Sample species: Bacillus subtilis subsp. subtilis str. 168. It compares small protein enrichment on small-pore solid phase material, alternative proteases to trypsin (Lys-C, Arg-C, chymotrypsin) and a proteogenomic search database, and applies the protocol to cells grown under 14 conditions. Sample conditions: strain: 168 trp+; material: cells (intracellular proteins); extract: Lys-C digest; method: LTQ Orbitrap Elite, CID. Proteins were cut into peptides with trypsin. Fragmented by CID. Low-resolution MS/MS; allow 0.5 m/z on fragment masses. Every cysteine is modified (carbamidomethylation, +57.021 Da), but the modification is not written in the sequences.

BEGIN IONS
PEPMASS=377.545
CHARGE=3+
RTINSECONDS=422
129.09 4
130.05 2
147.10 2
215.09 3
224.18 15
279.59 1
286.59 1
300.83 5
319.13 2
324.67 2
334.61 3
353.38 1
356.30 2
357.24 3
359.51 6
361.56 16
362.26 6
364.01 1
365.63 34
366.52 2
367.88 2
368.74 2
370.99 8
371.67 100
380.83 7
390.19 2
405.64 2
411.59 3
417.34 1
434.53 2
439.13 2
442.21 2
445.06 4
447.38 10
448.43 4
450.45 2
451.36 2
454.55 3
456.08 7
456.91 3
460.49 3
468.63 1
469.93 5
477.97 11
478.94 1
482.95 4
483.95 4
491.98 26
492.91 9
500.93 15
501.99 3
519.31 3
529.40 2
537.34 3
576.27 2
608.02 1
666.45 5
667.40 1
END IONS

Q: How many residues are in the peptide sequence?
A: 10 amino acid residues.

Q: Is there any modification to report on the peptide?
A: No modifications to list.

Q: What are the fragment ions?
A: y1 (147.10) | y3 (390.19) | y4 (447.38) | y4^2 (224.18) | y7^2 (380.83) | y8^2 (445.06) | b4-17 (451.36) | y4 M+1 (448.43)

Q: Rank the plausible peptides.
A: ELKPSEGSRK 99%

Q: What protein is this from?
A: Large ribosomal subunit protein uL15 (rplO, P19946), residues 5 to 14.